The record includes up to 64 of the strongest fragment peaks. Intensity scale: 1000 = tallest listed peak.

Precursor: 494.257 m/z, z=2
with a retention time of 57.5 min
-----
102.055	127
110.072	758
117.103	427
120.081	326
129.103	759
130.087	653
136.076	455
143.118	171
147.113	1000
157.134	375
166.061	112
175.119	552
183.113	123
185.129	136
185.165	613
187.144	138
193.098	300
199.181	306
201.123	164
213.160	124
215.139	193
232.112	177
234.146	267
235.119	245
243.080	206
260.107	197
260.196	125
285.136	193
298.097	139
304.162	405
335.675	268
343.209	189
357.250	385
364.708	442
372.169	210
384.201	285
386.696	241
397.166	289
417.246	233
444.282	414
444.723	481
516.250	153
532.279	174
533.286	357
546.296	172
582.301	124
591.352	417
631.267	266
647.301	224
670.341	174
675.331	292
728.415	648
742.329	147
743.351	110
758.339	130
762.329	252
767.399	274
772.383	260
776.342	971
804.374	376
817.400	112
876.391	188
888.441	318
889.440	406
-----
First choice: VC[+57.0215]HFSPLK (0.70) or VC[+57.0215]HFSPIK (0.30)
Precursor neutral mass: 986.499 Da
Marked peaks (best match):
- y1, 147.113
- y1-H2O, 129.103
- Imm-H, 110.072
- y1-NH3, 130.087
- y6, 728.415
- y7 2+, 444.723
- y6 2+, 364.708
- y5, 591.352
- y4, 444.282
- y3, 357.250
- Imm-F, 120.081
- y7, 888.441
- b3, 397.166
- b5, 631.267
- int. HFS, 372.169
- b2, 260.107
- a2, 232.112
- y2, 260.196

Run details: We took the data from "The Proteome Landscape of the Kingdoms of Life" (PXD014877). A survey of the proteomes of about 100 taxonomically diverse organisms from all kingdoms of life (bacteria, archaea, protists, fungi, plants, animals), measured with one standardized workflow using a microstructured chromatography column. Eukaryotic digests were split into 8 high-pH reversed-phase fractions, while prokaryotes were measured as single runs. The data are used to compare proteome composition across species and to train peptide property prediction. The sample: organism: Gallus gallus; fraction: high-pH fraction 7. Proteins were subjected to digestion with trypsin. Instrument = Q Exactive; fragmentation = HCD.